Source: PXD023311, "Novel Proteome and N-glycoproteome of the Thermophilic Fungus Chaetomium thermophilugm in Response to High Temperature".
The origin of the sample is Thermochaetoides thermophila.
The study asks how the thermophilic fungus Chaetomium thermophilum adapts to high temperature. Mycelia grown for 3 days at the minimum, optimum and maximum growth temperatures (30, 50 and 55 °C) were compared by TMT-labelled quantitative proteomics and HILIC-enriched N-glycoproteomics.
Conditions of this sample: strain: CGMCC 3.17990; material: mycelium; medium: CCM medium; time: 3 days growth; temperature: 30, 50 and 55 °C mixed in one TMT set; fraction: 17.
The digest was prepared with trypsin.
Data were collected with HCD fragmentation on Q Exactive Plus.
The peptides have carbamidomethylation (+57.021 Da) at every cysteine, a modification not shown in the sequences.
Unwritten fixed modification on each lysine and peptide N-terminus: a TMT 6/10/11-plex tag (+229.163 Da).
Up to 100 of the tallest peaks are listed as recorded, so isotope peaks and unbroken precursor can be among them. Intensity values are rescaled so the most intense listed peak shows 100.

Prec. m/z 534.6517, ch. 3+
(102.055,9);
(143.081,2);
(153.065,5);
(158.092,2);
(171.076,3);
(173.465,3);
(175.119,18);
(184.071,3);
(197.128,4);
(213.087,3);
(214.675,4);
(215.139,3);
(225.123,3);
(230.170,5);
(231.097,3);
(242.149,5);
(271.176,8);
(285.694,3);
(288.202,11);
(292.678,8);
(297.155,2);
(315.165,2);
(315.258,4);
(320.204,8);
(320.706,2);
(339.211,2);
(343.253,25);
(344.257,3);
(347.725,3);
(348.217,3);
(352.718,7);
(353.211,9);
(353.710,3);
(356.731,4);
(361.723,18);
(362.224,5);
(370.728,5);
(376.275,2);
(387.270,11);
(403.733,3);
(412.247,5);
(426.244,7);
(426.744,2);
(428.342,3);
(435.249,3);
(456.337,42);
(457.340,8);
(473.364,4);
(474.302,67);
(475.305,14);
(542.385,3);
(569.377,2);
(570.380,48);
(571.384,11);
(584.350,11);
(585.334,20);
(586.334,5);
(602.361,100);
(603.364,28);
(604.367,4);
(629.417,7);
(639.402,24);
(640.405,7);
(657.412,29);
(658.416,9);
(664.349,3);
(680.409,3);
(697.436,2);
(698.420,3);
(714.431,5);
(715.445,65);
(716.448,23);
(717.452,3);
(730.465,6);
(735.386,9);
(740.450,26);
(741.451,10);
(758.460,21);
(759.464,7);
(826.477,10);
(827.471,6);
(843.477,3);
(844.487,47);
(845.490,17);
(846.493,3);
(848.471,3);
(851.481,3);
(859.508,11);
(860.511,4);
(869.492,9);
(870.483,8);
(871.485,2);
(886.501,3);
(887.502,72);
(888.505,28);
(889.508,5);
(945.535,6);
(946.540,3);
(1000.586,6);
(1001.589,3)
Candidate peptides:
1. LINSTEIQSVLR (99%)
Modified residues: only the fixed ones
Calculated monoisotopic mass: 1600.9351 Da
Mass error: -1.1 ppm
Matched intensity: 85%
Bond coverage: 11 of 11
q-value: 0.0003
Source protein: 60S ribosomal protein L4-like protein (CTHT_0061540, G0SFC3)
Location: 290-301
Protein's organism: Chaetomium thermophilum
Measured neutral mass: 1600.933 Da
Ion assignments: y5 at 602.361, b6 at 887.502, y4 at 474.302, y6 at 715.445, b3 at 570.380, y7 at 844.487, b2 at 456.337, b4 at 657.412, b6 iso1 at 888.505, y5 iso1 at 603.364, b5-18 at 740.450, b1 at 343.253, b4-18 at 639.402, y6 iso1 at 716.448, b5 at 758.460, y5-17 at 585.334, y1 at 175.119, y7 iso1 at 845.490, y4 iso1 at 475.305, a6 at 859.508, y5-18 at 584.350, y2 at 288.202, b3 iso1 at 571.384, y3 at 387.270, b5-18 iso1 at 741.451, y7-18 at 826.477, Imm-E at 102.055, b6-18 at 869.492, b4 iso1 at 658.416, y5-18^2 at 292.678, b2 iso1 at 457.340, b6-17 at 870.483, y2-17 at 271.176, b5 iso1 at 759.464, b4-18 iso1 at 640.405, a4 at 629.417, b7 at 1000.586, y8 at 945.535, a5 at 730.465, IQ internal at 242.149, tag ion at 230.170, y5-17 iso1 at 586.334, b6 iso2 at 889.508, a1 at 315.258, a6 iso1 at 860.511, y5 iso2 at 604.367, TE internal at 231.097, y8 iso1 at 946.540, b1 iso1 at 344.257, y7 iso2 at 846.493, b7 iso1 at 1001.589, y6-17 at 698.420, y6 iso2 at 717.452, a3 at 542.385, a2 at 428.342, TE-18 internal at 213.087, INS internal at 315.165, INS-18 internal at 297.155, b6-17 iso1 at 871.485, y1-17 at 158.092, y6-18 at 697.436